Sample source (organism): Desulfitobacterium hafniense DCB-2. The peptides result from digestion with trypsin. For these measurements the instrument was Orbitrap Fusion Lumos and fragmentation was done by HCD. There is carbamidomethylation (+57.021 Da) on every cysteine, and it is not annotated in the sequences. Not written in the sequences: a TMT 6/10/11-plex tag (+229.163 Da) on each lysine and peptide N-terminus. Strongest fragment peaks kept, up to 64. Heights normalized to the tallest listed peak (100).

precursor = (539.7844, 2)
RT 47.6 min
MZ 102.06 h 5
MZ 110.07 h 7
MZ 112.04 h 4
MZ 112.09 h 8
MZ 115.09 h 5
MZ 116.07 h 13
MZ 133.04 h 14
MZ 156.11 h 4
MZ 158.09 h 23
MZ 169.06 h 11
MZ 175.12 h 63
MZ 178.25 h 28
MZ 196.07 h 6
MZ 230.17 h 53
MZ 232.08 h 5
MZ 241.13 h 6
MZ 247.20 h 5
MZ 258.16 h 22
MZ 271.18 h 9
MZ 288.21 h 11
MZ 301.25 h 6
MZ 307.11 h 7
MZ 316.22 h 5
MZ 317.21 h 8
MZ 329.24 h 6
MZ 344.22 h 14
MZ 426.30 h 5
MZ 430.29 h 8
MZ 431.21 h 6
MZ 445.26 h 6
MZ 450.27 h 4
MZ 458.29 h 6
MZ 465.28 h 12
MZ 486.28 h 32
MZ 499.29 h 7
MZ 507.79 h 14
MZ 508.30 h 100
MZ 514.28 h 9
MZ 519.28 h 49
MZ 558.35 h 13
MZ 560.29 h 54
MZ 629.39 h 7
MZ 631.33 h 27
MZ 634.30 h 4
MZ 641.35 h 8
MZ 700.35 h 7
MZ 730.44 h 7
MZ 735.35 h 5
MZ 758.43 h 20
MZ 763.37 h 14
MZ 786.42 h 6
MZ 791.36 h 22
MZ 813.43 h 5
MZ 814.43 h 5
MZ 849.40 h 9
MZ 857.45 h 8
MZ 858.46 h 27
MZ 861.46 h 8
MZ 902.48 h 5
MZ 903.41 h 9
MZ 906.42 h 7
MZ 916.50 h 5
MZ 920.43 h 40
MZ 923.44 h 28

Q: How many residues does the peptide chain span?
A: 7 amino acid residues.

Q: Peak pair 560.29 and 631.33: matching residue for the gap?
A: The gap is 71.04, which matches alanine (A), residue mass 71.04.

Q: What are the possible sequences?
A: {"NTDACLR": "firm, 99%"}

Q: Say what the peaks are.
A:
* 175.12 = y1
* 288.21 = y2
* 519.28 = y4
* 634.30 = y5
* 735.35 = y6
* 344.22 = b1
* 445.26 = b2
* 560.29 = b3
* 631.33 = b4
* 791.36 = b5
* 158.09 = y1-NH3
* 271.18 = y2-NH3
* 431.21 = y3-NH3
* 316.22 = a1
* 763.37 = a5
* 112.09 = immonium R-NH3
* 133.04 = immonium C(cam)
* 230.17 = intact tag

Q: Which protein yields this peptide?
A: 4Fe-4S ferredoxin-type domain-containing protein (Dhaf_2860, B8FXG4), residues 276 to 282.

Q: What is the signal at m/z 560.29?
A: m/z 560.29 is identified as b3, representing the first 3 residues (NTD), charge 1+.